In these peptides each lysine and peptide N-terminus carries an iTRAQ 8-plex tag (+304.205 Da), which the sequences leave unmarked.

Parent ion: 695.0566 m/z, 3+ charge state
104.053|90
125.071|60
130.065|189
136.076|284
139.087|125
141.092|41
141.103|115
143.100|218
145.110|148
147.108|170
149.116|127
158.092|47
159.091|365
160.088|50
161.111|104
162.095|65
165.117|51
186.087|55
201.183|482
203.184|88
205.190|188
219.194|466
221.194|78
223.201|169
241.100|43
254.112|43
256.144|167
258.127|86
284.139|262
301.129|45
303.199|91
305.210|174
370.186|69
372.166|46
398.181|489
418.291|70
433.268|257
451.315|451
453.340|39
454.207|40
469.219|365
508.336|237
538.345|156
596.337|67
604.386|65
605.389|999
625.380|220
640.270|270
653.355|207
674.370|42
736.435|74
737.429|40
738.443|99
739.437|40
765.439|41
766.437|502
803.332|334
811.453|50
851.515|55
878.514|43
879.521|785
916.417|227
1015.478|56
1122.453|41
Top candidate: QYGLLPWNAMPGK
Confidence in the match: very high, 99%
Also possible: none in contention
PTMs: only the fixed ones | Molecular formula: C83[13C]14H151N23[15N]2O23S | Theoretical neutral mass: 2082.1546 Da | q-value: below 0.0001 | Order taken from the database: P6-A9
Assignments: 451.32: y1+ | 508.34: y2+ | 605.39: y3+ | 303.20: y3++ | 736.44: y4+ | 433.27: b1+ | 596.34: b2+ | 653.36: b3+ | 766.44: b4+ | 879.52: b5+ | 738.44: a4+ | 372.17: WNA internal | 398.18: PWN internal | 469.22: PWNA internal | 104.05: M immonium | 136.08: Y immonium | 159.09: W immonium | 305.21: whole tag

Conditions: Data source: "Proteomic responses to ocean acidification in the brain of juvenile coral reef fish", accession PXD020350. The sample was sourced from Acanthochromis polyacanthus. Experimental condition: material: whole brain; time: juvenile, 5 weeks old; extract: protein, tryptic peptides, SCX fractionated; mixed channels: control and elevated CO2 (short-term, long-term, inter-generational) for sensitive and tolerant parental phenotypes. Digestion protease: trypsin. The measurements were made on Q Exactive HF.